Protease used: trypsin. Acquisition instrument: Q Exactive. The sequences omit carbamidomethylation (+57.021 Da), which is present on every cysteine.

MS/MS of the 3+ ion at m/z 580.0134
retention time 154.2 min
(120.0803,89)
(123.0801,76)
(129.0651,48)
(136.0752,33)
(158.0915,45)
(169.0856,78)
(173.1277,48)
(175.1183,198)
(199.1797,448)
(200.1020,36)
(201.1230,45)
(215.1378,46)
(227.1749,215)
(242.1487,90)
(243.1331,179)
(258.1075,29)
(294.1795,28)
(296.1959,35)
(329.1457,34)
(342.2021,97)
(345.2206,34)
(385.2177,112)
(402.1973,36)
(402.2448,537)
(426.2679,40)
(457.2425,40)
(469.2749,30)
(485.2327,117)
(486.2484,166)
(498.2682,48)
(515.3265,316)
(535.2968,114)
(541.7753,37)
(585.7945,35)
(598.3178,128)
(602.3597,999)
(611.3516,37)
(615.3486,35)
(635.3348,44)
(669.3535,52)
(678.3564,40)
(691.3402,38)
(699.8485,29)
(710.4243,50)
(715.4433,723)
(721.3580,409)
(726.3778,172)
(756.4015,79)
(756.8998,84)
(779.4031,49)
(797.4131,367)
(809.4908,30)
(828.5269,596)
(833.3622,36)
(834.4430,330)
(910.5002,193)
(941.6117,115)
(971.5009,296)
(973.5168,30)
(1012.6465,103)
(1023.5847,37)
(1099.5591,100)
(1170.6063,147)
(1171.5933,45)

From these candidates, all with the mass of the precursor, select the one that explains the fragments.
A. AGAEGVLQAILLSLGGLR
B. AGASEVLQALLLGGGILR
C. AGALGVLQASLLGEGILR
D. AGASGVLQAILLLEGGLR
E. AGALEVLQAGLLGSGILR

A, sequence AGAEGVLQAILLSLGGLR.

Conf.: 99%
Fragment ions: b2 (129.0651); y1-NH3 (158.0915); int LS-CO (173.1277); y1 (175.1183); b3 (200.1020); int LS (201.1230); int LQ (242.1487); int GAE (258.1075); b4 (329.1457); y3 (345.2206); y4-NH3 (385.2177); y4 (402.2448); int LQAI (426.2679); a6 (457.2425); b6 (485.2327); y5 (515.3265); b7 (598.3178); y6 (602.3597); y7 (715.4433); b8 (726.3778); b9-H2O (779.4031); b9 (797.4131); y8 (828.5269); b10 (910.5002); y9 (941.6117); y10 (1012.6465); b11 (1023.5847)
Likely interfering peptide: LILEVAQHLGENFVR/3 at m/z 579.99, with b2 (227.1749); y4 (535.2968); y6 (721.3580); y7 (834.4430); y8 (971.5009); y9 (1099.5591)